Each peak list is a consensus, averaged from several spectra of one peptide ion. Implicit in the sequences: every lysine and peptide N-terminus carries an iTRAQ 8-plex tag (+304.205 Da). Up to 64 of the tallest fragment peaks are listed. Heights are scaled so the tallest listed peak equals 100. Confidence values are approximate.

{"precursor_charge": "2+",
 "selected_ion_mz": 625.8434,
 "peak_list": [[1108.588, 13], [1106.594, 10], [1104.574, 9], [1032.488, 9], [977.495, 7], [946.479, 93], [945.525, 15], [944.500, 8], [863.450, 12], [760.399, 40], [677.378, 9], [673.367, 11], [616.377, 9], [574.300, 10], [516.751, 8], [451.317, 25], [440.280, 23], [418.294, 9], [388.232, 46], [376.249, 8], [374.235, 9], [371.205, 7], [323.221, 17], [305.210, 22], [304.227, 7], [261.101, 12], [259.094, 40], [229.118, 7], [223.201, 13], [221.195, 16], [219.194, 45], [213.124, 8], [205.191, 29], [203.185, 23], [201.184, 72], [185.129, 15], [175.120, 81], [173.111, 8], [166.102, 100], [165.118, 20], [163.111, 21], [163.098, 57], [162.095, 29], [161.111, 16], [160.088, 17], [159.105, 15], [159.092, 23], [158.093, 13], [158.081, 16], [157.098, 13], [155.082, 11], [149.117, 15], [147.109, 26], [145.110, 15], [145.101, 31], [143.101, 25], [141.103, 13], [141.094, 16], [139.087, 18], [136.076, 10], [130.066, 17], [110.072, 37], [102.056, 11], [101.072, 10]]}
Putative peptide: WSVADNVR, probability 99%
Molecular formula: C48[13C]7H87N16[15N]O16
Calculated monoisotopic mass: 1249.6722 Da
Matched intensity: 19%
From protein: USG-1 protein (usg, P08390)
Taxon: Escherichia coli
Residues whose order the peaks leave open: A4-D5
Ions assigned:
158.093 → y1-NH3
159.092 → immonium W
175.120 → y1
305.210 → whole tag
371.205 → y3-NH3
388.232 → y3
574.300 → y5
673.367 → y6
760.399 → y7
863.450 → b5
977.495 → b6

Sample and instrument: The sample analysed here came from Escherichia coli. Spectra were acquired by HCD fragmentation.